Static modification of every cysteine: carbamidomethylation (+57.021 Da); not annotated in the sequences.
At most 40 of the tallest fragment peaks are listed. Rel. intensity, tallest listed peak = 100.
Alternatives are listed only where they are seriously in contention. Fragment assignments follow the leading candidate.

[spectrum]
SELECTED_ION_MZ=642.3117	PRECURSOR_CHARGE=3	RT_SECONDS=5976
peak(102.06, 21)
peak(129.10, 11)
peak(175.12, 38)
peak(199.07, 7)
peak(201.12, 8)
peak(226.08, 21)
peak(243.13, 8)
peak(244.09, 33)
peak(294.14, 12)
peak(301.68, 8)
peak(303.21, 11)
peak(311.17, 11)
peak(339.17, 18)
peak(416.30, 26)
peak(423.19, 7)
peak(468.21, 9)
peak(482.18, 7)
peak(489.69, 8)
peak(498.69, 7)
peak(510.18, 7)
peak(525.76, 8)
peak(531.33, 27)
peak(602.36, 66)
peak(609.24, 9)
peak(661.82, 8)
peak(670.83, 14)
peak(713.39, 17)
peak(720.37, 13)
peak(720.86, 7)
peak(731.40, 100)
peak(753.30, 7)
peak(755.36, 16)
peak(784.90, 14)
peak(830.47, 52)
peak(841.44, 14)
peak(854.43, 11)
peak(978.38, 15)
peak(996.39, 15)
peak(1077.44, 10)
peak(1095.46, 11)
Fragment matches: 102.06 (a(1)), 175.12 (y(1)), 226.08 (b(2)-H2O), 244.09 (b(2)), 301.68 (y(5)²⁺), 303.21 (y(2)), 339.17 (b(3)-H2O), 416.30 (y(3)), 510.18 (b(4)), 531.33 (y(4)), 602.36 (y(5)), 609.24 (b(5)), 713.39 (y(6)-H2O), 731.40 (y(6)), 753.30 (b(7)), 830.47 (y(7)), 978.38 (b(9)-H2O), 996.39 (b(9)), 1077.44 (b(10)-H2O), 1095.46 (b(10))
Interpretation: ENLEVSGENVVEADLKR with an aluminium ion in place of three protons (+23.958 Da); the site is not settled (prob. 0.90)
Source protein: Cytochrome b-c1 complex subunit 2, mitochondrial (QCR2, P07257)
Residues: 183-199
Protein's organism: Saccharomyces cerevisiae
Neutral mass: 1923.913 Da

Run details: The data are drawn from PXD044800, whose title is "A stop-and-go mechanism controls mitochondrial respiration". Biological source: Saccharomyces cerevisiae. Mitochondria solubilised in digitonin for blue-native PAGE slices, or in Laemmli buffer for SDS-PAGE sections; in-gel tryptic digestion; nano-LC C18 reversed phase; Orbitrap Exploris 480, positive mode, data-dependent HCD MS/MS, label-free. Conditions of this sample: material: mitochondria. Digestion: trypsin. Data were collected on Orbitrap Exploris 480.